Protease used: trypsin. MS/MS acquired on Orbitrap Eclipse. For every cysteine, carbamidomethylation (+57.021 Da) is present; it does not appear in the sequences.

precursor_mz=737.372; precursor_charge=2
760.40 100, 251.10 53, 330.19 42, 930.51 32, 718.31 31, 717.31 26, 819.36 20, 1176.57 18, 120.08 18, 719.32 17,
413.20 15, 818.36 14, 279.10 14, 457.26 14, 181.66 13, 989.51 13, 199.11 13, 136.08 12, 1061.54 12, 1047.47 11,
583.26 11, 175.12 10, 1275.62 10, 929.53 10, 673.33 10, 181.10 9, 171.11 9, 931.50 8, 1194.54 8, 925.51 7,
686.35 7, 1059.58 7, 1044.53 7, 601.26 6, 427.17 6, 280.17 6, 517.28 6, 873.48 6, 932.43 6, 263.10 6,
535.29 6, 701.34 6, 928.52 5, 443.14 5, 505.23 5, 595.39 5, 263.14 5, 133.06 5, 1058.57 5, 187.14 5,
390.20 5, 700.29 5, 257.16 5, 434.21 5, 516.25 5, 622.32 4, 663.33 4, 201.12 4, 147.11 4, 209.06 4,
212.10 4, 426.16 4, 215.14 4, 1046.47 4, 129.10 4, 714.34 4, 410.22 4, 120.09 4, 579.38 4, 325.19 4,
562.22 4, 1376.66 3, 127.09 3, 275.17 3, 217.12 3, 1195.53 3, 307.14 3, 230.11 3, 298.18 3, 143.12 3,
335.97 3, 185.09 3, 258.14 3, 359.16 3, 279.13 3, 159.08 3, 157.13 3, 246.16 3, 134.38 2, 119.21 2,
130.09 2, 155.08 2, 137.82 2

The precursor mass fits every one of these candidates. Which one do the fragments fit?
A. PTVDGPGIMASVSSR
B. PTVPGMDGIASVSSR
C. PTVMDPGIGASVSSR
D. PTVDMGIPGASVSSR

PTVDMGIPGASVSSR, labeled D. Matched b and y ion counts: 9 for A, 7 for B, 9 for C and 15 for D.

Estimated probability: 99%
Labelled peaks:
a2+: 171.11
y1+: 175.12
b2-H2O+: 181.10
b2+: 199.11
internal-ASV: 258.14
b3-H2O+: 280.17
b3+: 298.18
b4+: 413.20
y5-H2O+: 517.28
y5+: 535.29
b6-H2O+: 583.26
b6+: 601.26
y7+: 663.33
a7+: 686.35
b7+: 714.34
y8+: 760.40
y9+: 873.48
y10+: 930.51
y11-NH3+: 1044.53
y11+: 1061.54
y12+: 1176.57
y13+: 1275.62
y14+: 1376.66